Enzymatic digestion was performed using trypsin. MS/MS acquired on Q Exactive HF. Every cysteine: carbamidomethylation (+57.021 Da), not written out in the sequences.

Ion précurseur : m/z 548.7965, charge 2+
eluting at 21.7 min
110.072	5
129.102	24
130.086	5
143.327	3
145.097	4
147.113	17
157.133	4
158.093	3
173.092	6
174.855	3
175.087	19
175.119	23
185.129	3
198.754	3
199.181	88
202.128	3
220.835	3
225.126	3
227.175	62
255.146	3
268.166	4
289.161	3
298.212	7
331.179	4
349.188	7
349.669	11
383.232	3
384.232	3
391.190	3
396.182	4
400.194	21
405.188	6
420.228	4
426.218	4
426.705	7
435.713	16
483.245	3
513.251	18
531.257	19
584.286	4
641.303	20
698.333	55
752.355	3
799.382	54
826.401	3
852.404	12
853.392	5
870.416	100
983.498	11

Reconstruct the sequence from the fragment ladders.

With m/z 548.7965 and charge 2+, the precursor has a neutral mass of 1095.578 Da.

y ladder as read from the C-terminus, with water plus a proton (19.018) as the base:
y1 175.119: +156.101 = R
y2 289.161: +114.042 = N
y3 426.218: +137.057 = H
y4 513.251: +87.033 = S
y5 584.286: +71.035 = A
y6 641.303: +57.017 = G
y7 698.333: +57.030 = G
y8 799.382: +101.049 = T
y9 870.416: +71.034 = A
y10 983.498: +113.082 = L/I
The last y ion falls 113.09 short of MH+, which corresponds to L/I

b ladder from the N-terminus, baseline proton = 1.007:
b2 227.175: +226.168 = tentatively L/I + L/I
b3 298.212: +71.037 = A

The matched peptide reads ILATGGASHNR and has a calculated mass of 1095.579 Da. The masses do not tell L from I, so that choice is not read from the ladders.

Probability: 0.99
Peak labels:
- y1, 175.12
- y2, 289.16
- y3, 426.22
- y4, 513.25
- y5, 584.29
- y6, 641.30
- y7, 698.33
- y7²⁺, 349.67
- y8, 799.38
- y8²⁺, 400.19
- y9, 870.42
- y9²⁺, 435.71
- y10, 983.50
- b2, 227.18
- b3, 298.21
- y1-NH3, 158.09
- y8-H2O²⁺, 391.19
- y9-H2O, 852.40
- y9-NH3, 853.39
- y9-H2O²⁺, 426.71
- y10-H2O²⁺, 483.25
- a2, 199.18
- int(AT-CO), 145.10
- int(LA-CO), 157.13
- int(AT), 173.09
- int(LA), 185.13
- immonium H, 110.07